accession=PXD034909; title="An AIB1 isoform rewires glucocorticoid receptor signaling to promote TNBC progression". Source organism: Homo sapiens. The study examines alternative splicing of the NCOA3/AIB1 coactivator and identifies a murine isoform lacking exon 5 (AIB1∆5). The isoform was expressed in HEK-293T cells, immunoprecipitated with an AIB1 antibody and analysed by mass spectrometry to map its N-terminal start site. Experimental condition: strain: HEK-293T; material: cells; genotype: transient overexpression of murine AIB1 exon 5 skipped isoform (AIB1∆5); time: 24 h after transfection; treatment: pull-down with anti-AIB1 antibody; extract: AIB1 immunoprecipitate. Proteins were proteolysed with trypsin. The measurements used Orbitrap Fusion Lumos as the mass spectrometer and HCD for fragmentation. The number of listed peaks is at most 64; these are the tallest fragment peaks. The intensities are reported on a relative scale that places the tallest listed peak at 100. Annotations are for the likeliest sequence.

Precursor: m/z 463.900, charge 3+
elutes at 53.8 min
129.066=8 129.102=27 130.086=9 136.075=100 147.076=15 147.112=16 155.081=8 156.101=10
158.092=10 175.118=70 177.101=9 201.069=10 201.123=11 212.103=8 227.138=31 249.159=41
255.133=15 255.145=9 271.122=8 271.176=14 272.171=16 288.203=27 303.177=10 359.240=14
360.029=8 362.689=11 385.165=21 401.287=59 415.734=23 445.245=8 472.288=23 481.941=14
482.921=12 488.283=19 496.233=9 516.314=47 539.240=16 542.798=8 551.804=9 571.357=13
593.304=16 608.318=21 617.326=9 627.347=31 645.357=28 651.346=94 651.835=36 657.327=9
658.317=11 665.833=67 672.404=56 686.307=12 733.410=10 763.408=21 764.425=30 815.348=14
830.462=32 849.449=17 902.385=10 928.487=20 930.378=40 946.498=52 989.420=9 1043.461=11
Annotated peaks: 175.118 y1+ +R, 288.203 y2+ +I, 401.287 y3+ +I, 516.314 y4+ +D, 645.357 y5+ +E, 849.449 y7+ +GF, 946.498 y8+ +P, 551.804 y9++ +R, 617.326 y10++ +M, 651.835 y11++ +S(-h2o), 989.420 b9+, 158.092 y1-NH3+, 271.176 y2-NH3+, 627.347 y5-H2O+, 928.487 y8-H2O+, 542.798 y9-H2O++, 608.318 y10-H2O++, 129.066 a2+
Suggested sequence: SS(-h2o)MRPGFEDIIR
Certainty: 80%
Not ruled out: other (confidence 20%)
Precursor neutral mass: 1388.678 Da